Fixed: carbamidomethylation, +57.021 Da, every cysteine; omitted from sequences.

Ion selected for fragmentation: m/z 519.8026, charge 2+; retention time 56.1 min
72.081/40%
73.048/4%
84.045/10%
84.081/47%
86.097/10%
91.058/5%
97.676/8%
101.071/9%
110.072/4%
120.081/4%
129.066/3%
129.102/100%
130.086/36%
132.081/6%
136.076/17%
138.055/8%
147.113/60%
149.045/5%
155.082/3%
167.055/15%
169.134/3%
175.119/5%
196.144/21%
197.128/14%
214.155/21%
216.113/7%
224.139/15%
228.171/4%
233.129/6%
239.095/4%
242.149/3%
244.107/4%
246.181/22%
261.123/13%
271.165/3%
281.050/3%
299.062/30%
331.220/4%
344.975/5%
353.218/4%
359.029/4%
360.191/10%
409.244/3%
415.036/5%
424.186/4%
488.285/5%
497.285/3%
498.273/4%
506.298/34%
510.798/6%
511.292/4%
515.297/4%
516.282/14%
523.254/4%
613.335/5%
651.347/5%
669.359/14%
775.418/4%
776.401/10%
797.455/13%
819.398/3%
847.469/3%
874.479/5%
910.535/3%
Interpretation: QLKYPYVK, firm, 99%
PTMs: none | Precursor mass error: -0.3 ppm | Intensity explained: 74% | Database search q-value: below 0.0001
Assignments:
72.081	immonium V
84.045	immonium Q-NH3
84.081	immonium K-NH3
86.097	immonium L/I
101.071	a1
129.102	y1-H2O
130.086	y1-NH3
136.076	immonium Y
147.113	y1
214.155	a2
224.139	b2-H2O
228.171	y2-H2O
233.129	internal-YP-CO
242.149	b2
246.181	y2
261.123	internal-YP
353.218	b3-NH3
360.191	internal-PYV
409.244	y3
424.186	internal-YPY
488.285	y4-H2O
506.298	y4
510.798	p-H2O 2+
511.292	p-NH3 2+
515.297	b4-H2O
516.282	b4-NH3
523.254	internal-YPYV
613.335	b5-NH3
669.359	y5
775.418	b6-H2O
776.401	b6-NH3
797.455	y6
874.479	b7-H2O
910.535	y7

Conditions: The study covers Leishmania tarentolae and Trypanosoma cruzi cruzi. The peptides come from proteins digested with trypsin. Instrument: Q Exactive, HCD.